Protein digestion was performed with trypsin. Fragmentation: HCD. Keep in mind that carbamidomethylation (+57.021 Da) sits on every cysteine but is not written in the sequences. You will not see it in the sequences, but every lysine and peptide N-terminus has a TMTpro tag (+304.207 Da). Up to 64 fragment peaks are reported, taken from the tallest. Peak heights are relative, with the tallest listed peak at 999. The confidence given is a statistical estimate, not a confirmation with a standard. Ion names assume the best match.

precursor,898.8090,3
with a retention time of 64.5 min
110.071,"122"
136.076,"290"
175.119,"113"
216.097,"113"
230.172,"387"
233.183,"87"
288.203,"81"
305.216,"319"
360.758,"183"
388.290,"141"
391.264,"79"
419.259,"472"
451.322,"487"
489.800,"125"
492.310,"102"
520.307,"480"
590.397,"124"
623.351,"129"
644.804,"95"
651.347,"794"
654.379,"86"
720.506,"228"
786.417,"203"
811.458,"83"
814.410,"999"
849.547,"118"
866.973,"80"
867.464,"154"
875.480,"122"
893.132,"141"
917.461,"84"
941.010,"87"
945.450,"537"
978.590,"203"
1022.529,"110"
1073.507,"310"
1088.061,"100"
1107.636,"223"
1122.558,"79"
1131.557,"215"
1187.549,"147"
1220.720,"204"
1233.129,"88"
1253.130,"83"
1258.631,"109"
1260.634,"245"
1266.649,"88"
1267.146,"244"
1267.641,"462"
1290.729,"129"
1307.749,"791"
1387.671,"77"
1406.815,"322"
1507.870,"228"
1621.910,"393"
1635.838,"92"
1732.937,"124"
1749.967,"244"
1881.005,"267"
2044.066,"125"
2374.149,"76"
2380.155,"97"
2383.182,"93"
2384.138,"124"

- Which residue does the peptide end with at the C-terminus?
  Lysine, written K.

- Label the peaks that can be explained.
  451.32 -> y1; 720.51 -> y3; 360.76 -> y3++; 849.55 -> y4; 978.59 -> y5; 489.80 -> y5++; 1107.64 -> y6; 1220.72 -> y7; 1307.75 -> y8; 654.38 -> y8++; 1406.82 -> y9; 1507.87 -> y10; 1621.91 -> y11; 811.46 -> y11++; 1749.97 -> y12; 875.48 -> y12++; 1881.01 -> y13; 941.01 -> y13++; 2044.07 -> y14; 1022.53 -> y14++; 1088.06 -> y15++; 419.26 -> b1; 520.31 -> b2; 651.35 -> b3; 814.41 -> b4; 945.45 -> b5; 1073.51 -> b6; 1187.55 -> b7; 1387.67 -> b9; 1122.56 -> b16++; 590.40 -> y2-NH3; 1290.73 -> y8-NH3; 1732.94 -> y12-NH3; 866.97 -> y12-NH3++; 391.26 -> a1; 492.31 -> a2; 623.35 -> a3; 786.42 -> a4; 917.46 -> a5; 893.13 -> prec-NH3+++; 216.10 -> NT internal; 136.08 -> imm(Y); 305.22 -> whole tag

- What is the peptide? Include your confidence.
  NTMYMQNTVSLEEELRK, firm, 99%

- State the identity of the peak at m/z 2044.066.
  The peak at m/z 2044.066 is the ion y14, which here means the last 14 residues (YMQNTVSLEEELRK), charge 1+.

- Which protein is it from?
  Protein Hook homolog 3 (HOOK3, Q86VS8), residues 344 to 360.

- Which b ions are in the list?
  b1, b2, b3, b4, b5, b6, b7, b9 and b16.

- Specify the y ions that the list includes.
  y1, y3, y4, y5, y6, y7, y8, y9, y10, y11, y12, y13, y14 and y15.